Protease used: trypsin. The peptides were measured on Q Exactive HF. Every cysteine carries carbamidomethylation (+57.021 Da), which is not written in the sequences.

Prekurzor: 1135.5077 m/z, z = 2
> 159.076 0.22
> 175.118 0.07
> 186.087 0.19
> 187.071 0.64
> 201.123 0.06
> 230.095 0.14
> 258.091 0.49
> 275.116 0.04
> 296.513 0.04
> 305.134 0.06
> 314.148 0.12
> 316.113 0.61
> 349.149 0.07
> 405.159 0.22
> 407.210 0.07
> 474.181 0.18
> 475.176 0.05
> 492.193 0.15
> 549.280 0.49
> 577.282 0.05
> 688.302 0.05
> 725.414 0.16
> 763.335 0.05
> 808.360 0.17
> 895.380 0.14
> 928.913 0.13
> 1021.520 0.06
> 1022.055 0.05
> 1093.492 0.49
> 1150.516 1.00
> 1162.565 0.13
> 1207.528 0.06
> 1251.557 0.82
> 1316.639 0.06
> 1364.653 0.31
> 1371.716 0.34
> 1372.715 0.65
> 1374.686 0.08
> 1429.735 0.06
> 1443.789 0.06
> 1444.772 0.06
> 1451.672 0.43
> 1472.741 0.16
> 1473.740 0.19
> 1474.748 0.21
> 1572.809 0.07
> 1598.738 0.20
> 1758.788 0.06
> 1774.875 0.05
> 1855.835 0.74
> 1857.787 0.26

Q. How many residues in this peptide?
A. It contains 22 residues.

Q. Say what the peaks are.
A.
* 159.076 = a2
* 175.118 = y1
* 187.071 = b2
* 201.123 = SL internal
* 230.095 = PC-CO internal
* 258.091 = PC internal
* 316.113 = b3
* 405.159 = PCF internal
* 407.210 = y3
* 492.193 = PCFS internal
* 549.280 = y5
* 808.360 = y8
* 895.380 = y9
* 1093.492 = y11
* 1150.516 = y12
* 1251.557 = y13
* 1364.653 = y14
* 1451.672 = y15
* 1598.738 = y16
* 1758.788 = y17
* 1855.835 = y18

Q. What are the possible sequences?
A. GEEVPCFSLTGPTSGSDAATMR, high

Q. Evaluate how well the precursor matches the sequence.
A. +0.8 ppm, based on a calculated m/z of 1135.5068.

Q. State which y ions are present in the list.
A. y1, y3, y5, y8, y9, y11, y12, y13, y14, y15, y16, y17 and y18.

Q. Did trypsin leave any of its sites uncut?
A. None.